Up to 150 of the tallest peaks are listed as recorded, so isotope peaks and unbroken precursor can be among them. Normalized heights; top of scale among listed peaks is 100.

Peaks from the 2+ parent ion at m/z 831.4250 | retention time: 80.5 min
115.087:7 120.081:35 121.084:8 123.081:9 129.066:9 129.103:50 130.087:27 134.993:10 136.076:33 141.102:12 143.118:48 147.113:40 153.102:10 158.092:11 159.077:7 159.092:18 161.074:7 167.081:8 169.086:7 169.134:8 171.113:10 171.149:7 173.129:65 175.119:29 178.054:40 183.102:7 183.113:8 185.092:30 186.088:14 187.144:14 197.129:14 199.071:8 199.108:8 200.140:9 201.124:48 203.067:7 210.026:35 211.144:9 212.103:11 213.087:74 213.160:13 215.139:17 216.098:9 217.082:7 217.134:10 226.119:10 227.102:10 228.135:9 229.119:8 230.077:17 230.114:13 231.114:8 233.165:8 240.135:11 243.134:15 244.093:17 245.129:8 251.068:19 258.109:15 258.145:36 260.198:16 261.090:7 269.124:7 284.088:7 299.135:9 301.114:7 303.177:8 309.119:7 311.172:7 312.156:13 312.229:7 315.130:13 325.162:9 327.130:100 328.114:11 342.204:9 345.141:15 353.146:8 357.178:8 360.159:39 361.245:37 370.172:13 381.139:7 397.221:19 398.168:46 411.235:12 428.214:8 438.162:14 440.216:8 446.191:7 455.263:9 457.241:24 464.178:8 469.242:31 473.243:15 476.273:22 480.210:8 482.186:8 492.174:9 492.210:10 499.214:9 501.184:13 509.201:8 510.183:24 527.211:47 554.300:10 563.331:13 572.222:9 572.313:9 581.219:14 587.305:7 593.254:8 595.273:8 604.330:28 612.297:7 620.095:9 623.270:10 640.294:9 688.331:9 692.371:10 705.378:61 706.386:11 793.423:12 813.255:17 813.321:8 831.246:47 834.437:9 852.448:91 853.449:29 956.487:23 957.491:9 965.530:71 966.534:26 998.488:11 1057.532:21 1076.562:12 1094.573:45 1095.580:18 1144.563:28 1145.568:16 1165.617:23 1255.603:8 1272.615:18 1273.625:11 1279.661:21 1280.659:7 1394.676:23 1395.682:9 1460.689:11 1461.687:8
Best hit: GIPDNAEIFTQDTLK
Match probability: 99%
Modifications: none
Elemental formula: C73H116N18O26
Monoisotopic mass: 1660.8308 Da
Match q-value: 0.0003
Observed mass: 1660.835 Da
Order not shown by the fragments: G1-I2
Ion assignments: 327.130 internal PDN, 852.448 y7, 965.530 y8, 705.378 y6, 129.103 y1-H2O, 143.118 a2, 527.211 internal PDNAE, 398.168 internal PDNA, 1094.573 y9, 147.113 y1, 361.245 y3, 120.081 immonium F, 853.449 y7 iso1, 604.330 y5, 130.087 y1-NH3, 966.534 y8 iso1, 1394.676 y12, 1165.617 y10, 476.273 y4, 1279.661 y11, 1095.580 y9 iso1, 260.198 y2, 345.141 internal TQD, 315.130 internal NAE, 1076.562 y9-H2O, 706.386 y6 iso1, 171.113 b2, 153.102 b2-H2O, 492.210 internal FTQD, 834.437 y7-H2O, 1395.682 y12 iso1, 640.294 internal PDNAEI, 440.216 internal IPDN, 428.214 internal NAEI, 121.084 immonium F iso1, 480.210 b5-NH3, 301.114 internal DNA, 446.191 internal TQDT, 1280.659 y11 iso1, 587.305 y5-NH3

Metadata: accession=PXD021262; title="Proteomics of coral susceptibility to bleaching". The sample: organism: Montipora capitata; material: coral tissue and skeletal matrix. Protein cleavage by trypsin. Instrument and fragmentation method: Q Exactive, HCD.